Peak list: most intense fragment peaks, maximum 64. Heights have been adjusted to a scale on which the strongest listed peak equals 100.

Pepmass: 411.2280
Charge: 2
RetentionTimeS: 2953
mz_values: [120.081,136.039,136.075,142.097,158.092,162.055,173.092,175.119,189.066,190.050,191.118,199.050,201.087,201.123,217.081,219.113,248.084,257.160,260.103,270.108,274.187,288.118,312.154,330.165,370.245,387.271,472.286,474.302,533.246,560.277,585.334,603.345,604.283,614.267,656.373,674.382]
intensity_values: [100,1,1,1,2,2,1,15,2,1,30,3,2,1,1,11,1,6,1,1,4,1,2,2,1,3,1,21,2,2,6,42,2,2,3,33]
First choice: FAESIVR (confidence 0.99)
Elemental formula: C37H60N10O11
Precursor error: -3.5 ppm
Backbone bonds with an ion: 6 of 6
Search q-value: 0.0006
Measured neutral mass: 820.441 Da
Peak identities: imm. F 120.081 | y5 603.345 | y6 674.382 | a2 191.118 | y4 474.302 | y1 175.119 | b2 219.113 | y5-H2O 585.334 | y2-NH3 257.160 | y2 274.187 | y3 387.271 | y6-H2O 656.373 | internal ESI-H2O 312.154 | y1-NH3 158.092 | internal ESI 330.165 | internal AE 201.087 | internal AES 288.118 | internal AE-CO 173.092 | internal ES 217.081 | internal AES-H2O 270.108 | internal SI 201.123 | y3-NH3 370.245

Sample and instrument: organism=Marchantia polymorpha. Proteolysis was carried out with trypsin. The mass spectrometer used was Orbitrap Exploris 480, with HCD as the fragmentation method.